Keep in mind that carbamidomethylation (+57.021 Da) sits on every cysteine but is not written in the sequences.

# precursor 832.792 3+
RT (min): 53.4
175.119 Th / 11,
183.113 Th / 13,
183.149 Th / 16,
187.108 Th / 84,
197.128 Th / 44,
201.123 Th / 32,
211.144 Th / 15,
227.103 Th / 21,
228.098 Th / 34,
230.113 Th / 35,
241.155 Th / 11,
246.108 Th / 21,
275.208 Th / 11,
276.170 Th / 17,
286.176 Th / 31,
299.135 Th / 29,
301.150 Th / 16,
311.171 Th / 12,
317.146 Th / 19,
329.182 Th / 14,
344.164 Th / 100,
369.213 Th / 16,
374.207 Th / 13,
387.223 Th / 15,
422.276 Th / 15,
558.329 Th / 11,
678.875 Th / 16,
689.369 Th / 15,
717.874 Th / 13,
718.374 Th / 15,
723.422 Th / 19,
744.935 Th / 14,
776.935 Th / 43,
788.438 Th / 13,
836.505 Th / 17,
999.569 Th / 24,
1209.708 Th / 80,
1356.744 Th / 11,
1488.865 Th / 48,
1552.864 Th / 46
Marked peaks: 275.208 -> y2 +KK | 422.276 -> y3 +F | 723.422 -> y6 +AMV | 836.505 -> y7 +I | 999.569 -> y8 +Y | 1209.708 -> y10 +PL | 1356.744 -> y11 +M(ox) | 678.875 -> y11^2 | 1552.864 -> y13 +PV | 776.935 -> y13^2 | 187.108 -> b2 +SV | 286.176 -> b3 +V | 387.223 -> b4 +T | 1488.865 -> y13-CH4SO | 744.935 -> y13-CH4SO^2 | 369.213 -> b4-H2O | 183.113 -> internal-VT-H2O | 183.149 -> internal-IP-CO | 197.128 -> internal-PV | 201.123 -> internal-VT | 211.144 -> internal-IP | 228.098 -> internal-ASS-H2O | 230.113 -> internal-TQ | 246.108 -> internal-ASS | 276.170 -> internal-FK | 301.150 -> internal-TQA | 311.171 -> internal-VTQ-H2O | 317.146 -> internal-ASSA | 329.182 -> internal-VTQ | 344.164 -> internal-PVM(ox) | 374.207 -> internal-PLY | 558.329 -> internal-PLYIA | 689.369 -> internal-PLYIAM
Interpretation: SVVTQASSAIPVM(ox)PLYIAMVFKK
P(correct): 99%
PTMs: oxidation on M13
Chemical formula: C115H190N26O31S2
Monoisotopic mass: 2495.3532 Da
Share of listed intensity explained: 89%
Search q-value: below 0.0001
Protein: Enoyl-[acyl-carrier-protein] reductase [NADH] (fabV, B6EHQ2)
Position in protein: 272-294
Observed mass: 2495.354 Da

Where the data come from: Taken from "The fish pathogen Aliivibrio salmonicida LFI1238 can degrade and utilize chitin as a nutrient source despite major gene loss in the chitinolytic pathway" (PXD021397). Sample species: Aliivibrio salmonicida LFI1238. Recorded for this sample: strain: LFI1238; medium: minimal medium with 1% beta-chitin as sole carbon source; time: mid-exponential phase. The protein sample was treated with trypsin for digestion. Instrument: Q Exactive (fragmentation by HCD).